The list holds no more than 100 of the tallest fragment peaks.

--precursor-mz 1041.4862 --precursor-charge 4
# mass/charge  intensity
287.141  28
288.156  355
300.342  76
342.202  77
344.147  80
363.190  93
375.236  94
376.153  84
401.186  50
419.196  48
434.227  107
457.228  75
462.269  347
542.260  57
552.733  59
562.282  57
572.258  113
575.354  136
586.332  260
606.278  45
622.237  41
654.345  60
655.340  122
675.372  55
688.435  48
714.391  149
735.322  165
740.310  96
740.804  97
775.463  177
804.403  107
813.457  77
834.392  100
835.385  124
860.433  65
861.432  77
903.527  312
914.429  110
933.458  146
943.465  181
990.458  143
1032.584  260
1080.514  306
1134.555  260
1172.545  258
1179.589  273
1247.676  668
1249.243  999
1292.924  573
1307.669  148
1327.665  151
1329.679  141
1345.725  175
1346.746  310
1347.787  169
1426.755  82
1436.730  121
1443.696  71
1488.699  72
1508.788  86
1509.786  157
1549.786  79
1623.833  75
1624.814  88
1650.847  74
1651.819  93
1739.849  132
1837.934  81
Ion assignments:
363.190: y3
434.227: y4
562.282: y5
675.372: y6
804.403: y7
933.458: y8
1080.514: y9
1179.589: y10
1307.669: y11
654.345: y11++
1436.730: y12
1549.786: y13
1650.847: y14
1172.545: y29+++
288.156: b3
419.196: b4
401.186: b4-H2O
375.236: internal-KVF
Sequence: TSVMTQDDSEELPREYMEANWTLEKVFEELQATDK
Confidence: highly likely
Modified residues: none
Molecular formula: C179H276N44O66S2
Mass error: +2.9 ppm
Bonds covered: 15 of 34
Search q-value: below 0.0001
From protein: Nuclear pore complex protein Nup107 (Nup107, Q8BH74)
Neutral mass: 4161.916 Da

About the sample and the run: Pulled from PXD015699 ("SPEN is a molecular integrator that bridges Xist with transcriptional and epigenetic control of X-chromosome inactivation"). The specimen is from Mus musculus. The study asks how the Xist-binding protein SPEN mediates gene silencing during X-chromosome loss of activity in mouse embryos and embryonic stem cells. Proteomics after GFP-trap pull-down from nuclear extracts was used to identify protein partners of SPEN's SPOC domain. Conditions of this sample: material: nuclear extract; extract: GFP-trap immunoprecipitate. The peptides come from proteins digested with trypsin. Acquired on Q Exactive HF-X with HCD.